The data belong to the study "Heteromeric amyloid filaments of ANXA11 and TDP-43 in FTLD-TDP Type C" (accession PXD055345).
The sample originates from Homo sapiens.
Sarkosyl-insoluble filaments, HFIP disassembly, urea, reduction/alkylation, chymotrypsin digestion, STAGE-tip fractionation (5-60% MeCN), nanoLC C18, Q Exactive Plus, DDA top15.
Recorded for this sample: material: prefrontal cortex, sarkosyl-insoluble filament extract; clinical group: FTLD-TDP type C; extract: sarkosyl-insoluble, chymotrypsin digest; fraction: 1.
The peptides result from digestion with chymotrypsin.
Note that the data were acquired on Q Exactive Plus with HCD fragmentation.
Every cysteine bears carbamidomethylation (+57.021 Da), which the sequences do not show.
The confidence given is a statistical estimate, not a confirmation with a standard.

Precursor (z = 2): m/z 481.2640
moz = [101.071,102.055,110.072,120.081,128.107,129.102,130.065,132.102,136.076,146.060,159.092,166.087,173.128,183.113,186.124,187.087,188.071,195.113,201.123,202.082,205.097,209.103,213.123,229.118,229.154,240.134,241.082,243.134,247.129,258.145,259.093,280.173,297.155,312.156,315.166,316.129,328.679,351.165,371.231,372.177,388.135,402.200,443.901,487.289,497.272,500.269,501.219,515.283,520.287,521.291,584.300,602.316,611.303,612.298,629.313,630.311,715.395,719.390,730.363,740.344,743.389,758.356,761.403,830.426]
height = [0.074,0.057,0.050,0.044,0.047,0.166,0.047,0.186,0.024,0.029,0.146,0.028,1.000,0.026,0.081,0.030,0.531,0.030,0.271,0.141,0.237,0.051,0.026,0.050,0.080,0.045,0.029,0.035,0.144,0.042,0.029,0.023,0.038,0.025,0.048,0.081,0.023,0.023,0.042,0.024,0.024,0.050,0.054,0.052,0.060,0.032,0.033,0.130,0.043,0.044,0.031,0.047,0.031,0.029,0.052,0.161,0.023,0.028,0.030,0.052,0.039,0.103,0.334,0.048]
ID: TVGKESIDL 99%
Mods: none
Molecular formula: C41H72N10O16
Theoretical neutral mass: 960.5128 Da
Mass error: +0.7 ppm
Share of listed intensity explained: 50%
Backbone bonds with an ion: 6 of 8
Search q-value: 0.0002
Protein: Tubulin alpha-8 chain (TUBA8, Q9NY65)
Residues: 109-117
Neutral mass: 960.513 Da
Fragment assignments: 102.06 is E immonium | 132.10 is y1 | 173.13 is a2 | 183.11 is b2-H2O | 186.12 is int(GK) | 201.12 is b2 | 229.12 is y2-H2O | 240.13 is b3-H2O | 247.13 is y2 | 258.15 is b3 | 297.16 is int(GKE-H2O) | 315.17 is int(GKE) | 402.20 is int(GKES) | 487.29 is a5 | 497.27 is b5-H2O | 515.28 is b5 | 584.30 is b6-H2O | 602.32 is b6 | 715.40 is b7 | 743.39 is y7-H2O | 761.40 is y7 | 830.43 is b8